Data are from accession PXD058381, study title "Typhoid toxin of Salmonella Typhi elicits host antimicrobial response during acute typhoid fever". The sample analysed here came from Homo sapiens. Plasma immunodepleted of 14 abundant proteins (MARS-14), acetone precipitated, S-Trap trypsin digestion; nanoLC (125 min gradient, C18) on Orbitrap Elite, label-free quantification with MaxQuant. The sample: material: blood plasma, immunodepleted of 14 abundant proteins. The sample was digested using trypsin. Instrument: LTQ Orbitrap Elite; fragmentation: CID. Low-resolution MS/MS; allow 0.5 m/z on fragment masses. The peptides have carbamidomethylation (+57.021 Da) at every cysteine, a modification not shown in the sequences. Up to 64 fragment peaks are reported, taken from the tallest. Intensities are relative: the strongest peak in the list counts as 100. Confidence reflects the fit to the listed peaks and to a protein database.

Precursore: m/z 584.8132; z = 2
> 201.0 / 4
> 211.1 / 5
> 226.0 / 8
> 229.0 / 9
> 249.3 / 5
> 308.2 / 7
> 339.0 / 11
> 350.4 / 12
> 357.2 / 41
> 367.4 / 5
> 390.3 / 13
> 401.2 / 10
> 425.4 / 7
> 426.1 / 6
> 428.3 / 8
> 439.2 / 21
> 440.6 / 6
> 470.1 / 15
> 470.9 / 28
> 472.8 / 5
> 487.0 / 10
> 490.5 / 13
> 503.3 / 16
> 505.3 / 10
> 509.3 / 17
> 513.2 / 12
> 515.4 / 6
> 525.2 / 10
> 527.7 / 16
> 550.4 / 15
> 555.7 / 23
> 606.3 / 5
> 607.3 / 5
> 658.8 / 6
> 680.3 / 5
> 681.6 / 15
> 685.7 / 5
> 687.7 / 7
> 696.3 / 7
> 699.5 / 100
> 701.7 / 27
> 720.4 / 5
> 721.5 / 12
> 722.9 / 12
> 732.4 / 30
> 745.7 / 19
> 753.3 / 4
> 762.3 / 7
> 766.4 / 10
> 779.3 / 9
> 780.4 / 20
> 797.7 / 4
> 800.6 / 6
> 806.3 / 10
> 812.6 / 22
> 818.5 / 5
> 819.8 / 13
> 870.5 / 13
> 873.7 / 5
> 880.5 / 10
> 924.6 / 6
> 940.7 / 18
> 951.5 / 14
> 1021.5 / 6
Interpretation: [Formyl]-EAQLPVIENK [0.85]
Formula: C51H85N13O18
Precursor mass error: -1.5 ppm
Bond coverage: 5 of 9
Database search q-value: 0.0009
Source protein: Plasminogen (PLG, P00747)
Organism: Homo sapiens
Measured neutral mass: 1167.612 Da
Assigned peaks:
m/z 211.1: b2-H2O
m/z 229.0: b2
m/z 350.4: y6++
m/z 357.2: b3
m/z 390.3: y3
m/z 470.1: b4
m/z 470.9: y8++
m/z 503.3: y4
m/z 550.4: b5-NH3
m/z 699.5: y6
m/z 812.6: y7
m/z 940.7: y8